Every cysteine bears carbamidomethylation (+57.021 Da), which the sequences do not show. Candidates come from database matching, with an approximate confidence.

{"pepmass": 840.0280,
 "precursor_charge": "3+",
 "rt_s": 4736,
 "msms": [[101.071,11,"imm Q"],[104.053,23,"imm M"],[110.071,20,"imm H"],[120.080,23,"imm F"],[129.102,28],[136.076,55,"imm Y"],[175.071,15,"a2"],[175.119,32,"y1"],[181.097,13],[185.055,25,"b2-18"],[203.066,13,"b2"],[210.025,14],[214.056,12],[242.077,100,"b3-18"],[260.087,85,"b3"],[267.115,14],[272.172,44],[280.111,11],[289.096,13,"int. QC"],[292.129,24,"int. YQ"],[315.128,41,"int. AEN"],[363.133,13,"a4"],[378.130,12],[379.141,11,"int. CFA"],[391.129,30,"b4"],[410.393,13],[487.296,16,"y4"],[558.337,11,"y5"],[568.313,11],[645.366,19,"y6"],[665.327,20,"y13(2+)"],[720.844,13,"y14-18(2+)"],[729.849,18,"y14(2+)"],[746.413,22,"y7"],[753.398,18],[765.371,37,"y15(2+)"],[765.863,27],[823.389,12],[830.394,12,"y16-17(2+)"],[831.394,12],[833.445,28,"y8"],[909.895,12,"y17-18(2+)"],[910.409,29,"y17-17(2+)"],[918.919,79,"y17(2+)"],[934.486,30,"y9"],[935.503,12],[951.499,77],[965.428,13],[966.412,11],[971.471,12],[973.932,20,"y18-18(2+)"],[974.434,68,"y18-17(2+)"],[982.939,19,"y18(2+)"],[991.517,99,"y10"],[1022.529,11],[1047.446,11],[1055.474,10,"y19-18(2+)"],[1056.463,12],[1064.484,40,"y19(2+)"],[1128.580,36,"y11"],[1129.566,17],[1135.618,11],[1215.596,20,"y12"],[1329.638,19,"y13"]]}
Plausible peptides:
* DSGMYQCFAENSHGTSTSAAQLR (confidence 99%)
Modifications: only the fixed ones | Chemical formula: C102H156N32O39S2 | Bonds covered: 18 of 22 | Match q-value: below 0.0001 | Source protein: Contactin (DPMN_121840, A0A9D4GMD8) | Position in protein: 579-601 | Observed mass: 2517.062 Da

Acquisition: Origin (species): Dreissena rostriformis bugensis. Experimental condition: material: digestive gland. Protease used: trypsin. The data come from Q Exactive HF-X.